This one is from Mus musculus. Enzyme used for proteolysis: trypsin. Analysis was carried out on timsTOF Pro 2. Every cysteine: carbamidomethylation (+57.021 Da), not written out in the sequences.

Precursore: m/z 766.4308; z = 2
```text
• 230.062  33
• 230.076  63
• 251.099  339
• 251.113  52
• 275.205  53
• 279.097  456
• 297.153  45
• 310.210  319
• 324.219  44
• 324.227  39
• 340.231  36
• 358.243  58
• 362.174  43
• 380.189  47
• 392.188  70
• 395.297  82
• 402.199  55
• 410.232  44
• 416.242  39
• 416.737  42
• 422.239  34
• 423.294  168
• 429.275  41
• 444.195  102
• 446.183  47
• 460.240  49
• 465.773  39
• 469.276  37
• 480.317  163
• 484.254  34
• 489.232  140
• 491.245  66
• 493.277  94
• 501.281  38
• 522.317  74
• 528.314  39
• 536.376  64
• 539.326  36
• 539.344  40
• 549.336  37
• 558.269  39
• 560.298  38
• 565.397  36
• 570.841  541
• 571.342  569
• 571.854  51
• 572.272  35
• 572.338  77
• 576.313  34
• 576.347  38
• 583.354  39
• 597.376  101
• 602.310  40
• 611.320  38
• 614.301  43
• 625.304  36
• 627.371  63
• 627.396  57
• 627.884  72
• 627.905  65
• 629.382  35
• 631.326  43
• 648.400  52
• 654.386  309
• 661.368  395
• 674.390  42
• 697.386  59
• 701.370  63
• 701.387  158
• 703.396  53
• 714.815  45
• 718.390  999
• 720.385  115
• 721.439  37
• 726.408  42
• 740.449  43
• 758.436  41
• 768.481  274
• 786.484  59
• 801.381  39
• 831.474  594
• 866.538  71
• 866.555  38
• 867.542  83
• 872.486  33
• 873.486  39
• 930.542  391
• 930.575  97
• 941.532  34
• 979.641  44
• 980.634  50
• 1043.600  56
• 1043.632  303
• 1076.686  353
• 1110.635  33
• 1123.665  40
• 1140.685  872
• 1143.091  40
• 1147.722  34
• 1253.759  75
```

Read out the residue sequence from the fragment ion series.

Converting the precursor at m/z 766.4308 (2+) to neutral mass gives 1530.847 Da.

Take water plus a proton (19.018) as the start and read the y series from the C-terminus:
y2 275.205: +256.187 = a gap consistent with K + K
y3 422.239: +147.034 = M(+15.99)
y4 493.277: +71.038 = A
y6 661.368: +168.091 = a gap, perhaps A + P
y7 718.390: +57.022 = G
y8 831.474: +113.084 = L/I
y9 930.542: +99.068 = V
y10 1043.632: +113.090 = L/I
y11 1140.685: +97.053 = P
y12 1253.759: +113.074 = L/I
Taking the last y ion from MH+ leaves 278.10 = a gap, perhaps D + Y, or F + M, or M + M(+15.99)

The b ladder begins at 1.007 (a proton) and is read from the N-terminus:
b2 279.097: +278.090 = a gap, perhaps D + Y, or F + M, or M + M(+15.99)
b3 392.188: +113.091 = L/I
b4 489.232: +97.044 = P
b5 602.310: +113.078 = L/I
b6 701.387: +99.077 = V
b ion 1110.635: +409.248 = residues left unassigned
What is left from the last b ion to MH+ less water: 403.21 = residues left unassigned

Putting the steps together: [278.090 Da]LPLVLG[168.091 Da]AM[+15.9949][256.187 Da]. This is not a full sequence. Any L could be I.

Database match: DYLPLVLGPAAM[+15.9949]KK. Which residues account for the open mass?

The gap of 278.090 is DY, calculated 278.090.
The gap of 168.091 is PA, calculated 168.090.
The gap of 256.187 is KK, calculated 256.190.
The peptide's calculated mass is 1530.848 Da.

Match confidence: 0.99
Fragment matches: 275.205 = y2 | 422.239 = y3 | 493.277 = y4 | 661.368 = y6 | 718.390 = y7 | 831.474 = y8 | 416.242 = y8²⁺ | 930.542 = y9 | 465.773 = y9²⁺ | 1043.632 = y10 | 522.317 = y10²⁺ | 1140.685 = y11 | 570.841 = y11²⁺ | 1253.759 = y12 | 627.396 = y12²⁺ | 279.097 = b2 | 392.188 = b3 | 489.232 = b4 | 602.310 = b5 | 701.387 = b6 | 1110.635 = b11 | 358.243 = y3-CH4SO | 701.370 = y7-NH3 | 866.538 = y9-CH4SO | 1076.686 = y11-CH4SO | 1123.665 = y11-NH3 | 251.099 = a2 | 297.153 = int(GPAA) | 310.210 = int(PLV) | 324.227 = int(LPL) | 423.294 = int(LPLV) | 480.317 = int(PLVLG) | 571.342 = y11²⁺+i